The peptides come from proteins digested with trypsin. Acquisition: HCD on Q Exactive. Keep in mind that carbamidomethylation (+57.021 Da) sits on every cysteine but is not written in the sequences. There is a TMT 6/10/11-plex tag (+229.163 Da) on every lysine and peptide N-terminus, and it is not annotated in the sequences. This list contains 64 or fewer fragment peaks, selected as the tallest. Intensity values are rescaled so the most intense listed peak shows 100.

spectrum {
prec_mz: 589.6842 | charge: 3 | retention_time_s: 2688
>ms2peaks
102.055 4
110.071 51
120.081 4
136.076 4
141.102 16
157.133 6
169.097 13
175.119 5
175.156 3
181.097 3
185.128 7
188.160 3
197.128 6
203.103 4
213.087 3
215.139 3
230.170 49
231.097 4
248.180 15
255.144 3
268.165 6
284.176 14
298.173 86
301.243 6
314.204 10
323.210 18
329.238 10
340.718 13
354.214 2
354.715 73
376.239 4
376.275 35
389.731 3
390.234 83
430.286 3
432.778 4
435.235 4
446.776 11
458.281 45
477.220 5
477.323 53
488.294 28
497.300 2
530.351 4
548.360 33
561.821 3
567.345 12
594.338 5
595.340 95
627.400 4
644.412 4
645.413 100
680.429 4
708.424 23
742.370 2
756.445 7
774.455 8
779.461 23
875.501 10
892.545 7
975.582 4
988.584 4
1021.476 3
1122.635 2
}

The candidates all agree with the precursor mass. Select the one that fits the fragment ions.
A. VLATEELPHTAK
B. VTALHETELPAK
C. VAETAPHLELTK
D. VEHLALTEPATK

Answer: D, VEHLALTEPATK.

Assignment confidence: 0.99
Fragment matches: {"102.055": "imm E", "110.071": "imm H", "141.102": "internal PA-CO", "157.133": "internal LA-CO", "169.097": "internal PA", "185.128": "internal LA", "197.128": "internal LT-H2O", "203.103": "internal TE-CO", "213.087": "internal TE-H2O", "215.139": "internal LT", "230.170": "intact tag", "231.097": "internal TE", "298.173": "b3(2+)", "301.243": "a1", "314.204": "y4-H2O(2+)", "323.210": "y4(2+)", "329.238": "b1", "354.715": "b4(2+)", "376.275": "y1", "390.234": "b5(2+)", "430.286": "a2", "446.776": "b6(2+)", "458.281": "b2", "477.323": "y2", "488.294": "b7-H2O(2+)", "497.300": "b7(2+)", "530.351": "y3-H2O", "548.360": "y3", "561.821": "b8(2+)", "567.345": "a3", "595.340": "b3", "627.400": "y4-H2O", "645.413": "y4", "680.429": "a4", "708.424": "b4", "756.445": "y5-H2O", "774.455": "y5", "779.461": "b5", "875.501": "y6", "892.545": "b6", "975.582": "b7-H2O", "988.584": "y7", "1122.635": "b8"}